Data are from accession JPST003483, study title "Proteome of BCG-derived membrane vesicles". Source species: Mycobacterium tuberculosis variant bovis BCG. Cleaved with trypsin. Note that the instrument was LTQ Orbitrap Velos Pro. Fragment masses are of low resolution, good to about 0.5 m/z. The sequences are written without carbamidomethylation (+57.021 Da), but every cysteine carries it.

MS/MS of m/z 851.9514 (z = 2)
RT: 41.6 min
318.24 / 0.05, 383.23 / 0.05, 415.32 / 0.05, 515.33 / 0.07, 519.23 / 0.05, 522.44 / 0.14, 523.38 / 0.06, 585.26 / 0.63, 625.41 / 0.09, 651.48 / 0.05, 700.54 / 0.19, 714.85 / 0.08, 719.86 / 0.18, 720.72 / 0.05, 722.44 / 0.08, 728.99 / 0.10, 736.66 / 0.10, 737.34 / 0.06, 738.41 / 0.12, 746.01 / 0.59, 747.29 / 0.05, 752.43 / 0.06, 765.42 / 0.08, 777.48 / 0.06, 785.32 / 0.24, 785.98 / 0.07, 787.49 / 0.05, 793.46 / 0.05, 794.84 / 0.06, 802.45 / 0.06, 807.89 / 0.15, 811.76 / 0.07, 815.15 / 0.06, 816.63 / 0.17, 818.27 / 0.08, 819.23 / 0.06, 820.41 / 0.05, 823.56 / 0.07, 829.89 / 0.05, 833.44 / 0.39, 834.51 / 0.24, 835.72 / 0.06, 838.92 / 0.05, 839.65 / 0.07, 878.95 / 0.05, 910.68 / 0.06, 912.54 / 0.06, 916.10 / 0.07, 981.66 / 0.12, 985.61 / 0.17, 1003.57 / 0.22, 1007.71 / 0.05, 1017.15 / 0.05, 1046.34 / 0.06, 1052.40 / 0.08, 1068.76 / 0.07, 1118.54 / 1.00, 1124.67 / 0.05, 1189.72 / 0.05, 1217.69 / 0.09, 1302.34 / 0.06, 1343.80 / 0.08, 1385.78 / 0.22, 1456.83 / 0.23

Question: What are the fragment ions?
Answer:
b3: 318.24
b4: 415.32
b6: 585.26
b7: 700.54
y7: 722.44
y8: 793.46
b9: 910.68
b10: 981.66
y10-H2O: 985.61
y10: 1003.57
b11: 1068.76
y11: 1118.54
y12: 1217.69
b14: 1343.80
y14: 1385.78
b15: 1456.83

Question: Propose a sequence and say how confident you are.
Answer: GIFPAVDPLASSSTILD
Confidence: 99%

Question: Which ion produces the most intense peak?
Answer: At m/z 1118.54 the ion is y11, which denotes the last 11 residues (DPLASSSTILD), charge 1+.

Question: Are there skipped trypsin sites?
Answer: Zero.

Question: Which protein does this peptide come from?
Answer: ATP synthase subunit beta (atpD, P9WPU5), residues 352 to 368.